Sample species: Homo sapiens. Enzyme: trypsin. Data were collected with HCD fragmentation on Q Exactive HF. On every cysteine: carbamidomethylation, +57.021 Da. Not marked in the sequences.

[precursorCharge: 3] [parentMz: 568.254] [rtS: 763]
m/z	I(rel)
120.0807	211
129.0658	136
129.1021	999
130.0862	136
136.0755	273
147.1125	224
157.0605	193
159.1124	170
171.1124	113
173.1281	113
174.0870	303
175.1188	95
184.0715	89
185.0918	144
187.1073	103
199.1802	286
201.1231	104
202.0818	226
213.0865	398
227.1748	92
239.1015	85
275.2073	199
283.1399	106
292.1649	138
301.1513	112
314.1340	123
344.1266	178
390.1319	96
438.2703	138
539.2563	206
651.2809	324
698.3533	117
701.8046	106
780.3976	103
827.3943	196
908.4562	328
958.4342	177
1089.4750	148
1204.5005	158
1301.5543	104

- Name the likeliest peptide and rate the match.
  1. NSVTPDMMEEMYKK (99%)

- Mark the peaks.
  129.1021 -> y1-H2O, 130.0862 -> y1-NH3, 136.0755 -> imm. Y, 147.1125 -> y1, 159.1124 -> internal SV-CO, 173.1281 -> internal VT-CO, 174.0870 -> a2, 184.0715 -> b2-H2O, 185.0918 -> internal PD-CO, 187.1073 -> internal SV, 201.1231 -> internal VT, 202.0818 -> b2, 213.0865 -> internal PD, 275.2073 -> y2, 283.1399 -> b3-H2O, 292.1649 -> internal YK, 301.1513 -> b3, 314.1340 -> internal TPD, 344.1266 -> internal PDM, 390.1319 -> internal MEE, 438.2703 -> y3, 651.2809 -> y10++, 698.3533 -> y5, 701.8046 -> y11++, 827.3943 -> y6, 958.4342 -> y7, 1089.4750 -> y8, 1204.5005 -> y9, 1301.5543 -> y10

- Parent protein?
  Large ribosomal subunit protein uL18 (RPL5, P46777), residues 229 to 242.

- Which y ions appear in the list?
  y1, y2, y3, y5, y6, y7, y8, y9, y10 and y11.

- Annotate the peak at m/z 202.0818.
  The ion observed at m/z 202.0818 is b2. It represents the first 2 residues (NS), charge 1+.

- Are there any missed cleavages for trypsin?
  Missed sites: 1, after K13.